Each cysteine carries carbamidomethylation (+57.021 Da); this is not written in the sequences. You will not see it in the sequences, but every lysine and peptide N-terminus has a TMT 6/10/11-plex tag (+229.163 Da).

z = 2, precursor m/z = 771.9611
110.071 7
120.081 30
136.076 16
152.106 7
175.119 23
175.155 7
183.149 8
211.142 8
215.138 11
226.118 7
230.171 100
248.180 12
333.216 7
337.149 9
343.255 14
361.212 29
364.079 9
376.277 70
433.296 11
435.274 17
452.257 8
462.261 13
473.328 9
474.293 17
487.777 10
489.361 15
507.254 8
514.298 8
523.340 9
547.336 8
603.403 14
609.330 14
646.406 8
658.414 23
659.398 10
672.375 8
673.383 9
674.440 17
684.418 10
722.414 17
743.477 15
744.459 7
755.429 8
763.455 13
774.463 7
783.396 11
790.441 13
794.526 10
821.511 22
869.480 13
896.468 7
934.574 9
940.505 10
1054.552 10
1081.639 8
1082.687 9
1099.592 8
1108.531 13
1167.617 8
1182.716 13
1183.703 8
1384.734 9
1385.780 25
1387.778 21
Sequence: MTFLFANLK (0.99)
Chemical formula: C68[13C]8H121N13[15N]2O16S; Matched intensity: 44%; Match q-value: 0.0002; Stretches of unproven order: none
Fragment ions: y1 = 376.277, y2 = 489.361, y3 = 603.403, y4 = 674.440, y5 = 821.511, y8 = 1182.716, b1 = 361.212, b2 = 462.261, b3 = 609.330, b4 = 722.414, b5 = 869.480, b6 = 940.505, b7 = 1054.552, a1 = 333.216, parent-17^2 = 763.455, F immonium = 120.081, tag ion = 230.171

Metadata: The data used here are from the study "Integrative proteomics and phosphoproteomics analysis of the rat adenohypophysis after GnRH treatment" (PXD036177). Organism(s): Rattus norvegicus. Recorded for this sample: material: adenohypophysis; multiplexed conditions: negative control and GnRH (gonadorelin) treated. The proteins underwent trypsin digestion. Instrument: Q Exactive HF, HCD.